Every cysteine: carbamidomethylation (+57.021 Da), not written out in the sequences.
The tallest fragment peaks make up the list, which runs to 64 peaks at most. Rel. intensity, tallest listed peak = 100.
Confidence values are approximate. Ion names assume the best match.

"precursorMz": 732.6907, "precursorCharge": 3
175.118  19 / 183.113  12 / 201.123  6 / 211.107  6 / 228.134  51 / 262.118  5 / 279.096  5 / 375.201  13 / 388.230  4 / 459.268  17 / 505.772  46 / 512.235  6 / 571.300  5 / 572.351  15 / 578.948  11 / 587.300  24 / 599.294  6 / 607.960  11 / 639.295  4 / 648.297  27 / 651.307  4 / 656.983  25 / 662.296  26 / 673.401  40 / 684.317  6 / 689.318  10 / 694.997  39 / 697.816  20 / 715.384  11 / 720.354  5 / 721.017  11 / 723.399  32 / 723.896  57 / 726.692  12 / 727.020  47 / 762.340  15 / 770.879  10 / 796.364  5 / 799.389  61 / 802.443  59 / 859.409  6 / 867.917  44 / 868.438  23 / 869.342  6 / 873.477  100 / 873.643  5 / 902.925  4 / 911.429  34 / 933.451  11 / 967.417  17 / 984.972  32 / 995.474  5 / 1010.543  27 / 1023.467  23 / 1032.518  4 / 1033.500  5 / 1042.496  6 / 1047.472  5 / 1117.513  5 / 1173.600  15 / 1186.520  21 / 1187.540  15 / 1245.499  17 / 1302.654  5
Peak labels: 175.118: y1+ | 388.230: y3+ | 459.268: y4+ | 572.351: y5+ | 673.401: y6+ | 802.443: y7+ | 873.477: y8+ | 1010.543: y9+ | 505.772: y9++ | 1173.600: y10+ | 587.300: y10++ | 1302.654: y11+ | 720.354: y12++ | 770.879: y13++ | 799.389: y14++ | 867.917: y15++ | 911.429: y16++ | 607.960: y16+++ | 984.972: y17++ | 656.983: y17+++ | 694.997: y18+++ | 228.134: b2+ | 375.201: b3+ | 599.294: b5+ | 1023.467: b9+ | 512.235: b9++ | 1186.520: b10+ | 662.296: b11++ | 697.816: b12++ | 762.340: b13++ | 859.409: y15-NH3++ | 902.925: y16-NH3++ | 211.107: b2-NH3+ | 639.295: b6-NH3+ | 571.300: a5+ | 995.474: a9+ | 726.692: precursor-H2O+++ | 727.020: precursor-NH3+++ | 262.118: int. NF
Likeliest peptide: LNFSHGTHEYHAETIANVR
Confidence in the match: 0.99
Modified residues: none | Calculated mass: 2195.0508 Da | Precursor error: -0.2 ppm | Intensity explained: 74% | Backbone bonds with an ion: 17 of 18 | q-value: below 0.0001 | Protein match: Pyruvate kinase (NEZAVI_LOCUS10826, A0A9P0MR38) | Protein positions: 81-99 | Organism: Nezara viridula | Measured neutral mass: 2195.050 Da | Order not fixed by the main ion series: N17-V18

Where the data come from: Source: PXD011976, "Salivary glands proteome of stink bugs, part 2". The sample was sourced from Nezara viridula. Sample details: material: salivary glands; sex and stage: mature female; extract: soluble protein extract, trypsin digest. The peptides come from proteins digested with trypsin. Acquisition instrument: Q Exactive Plus.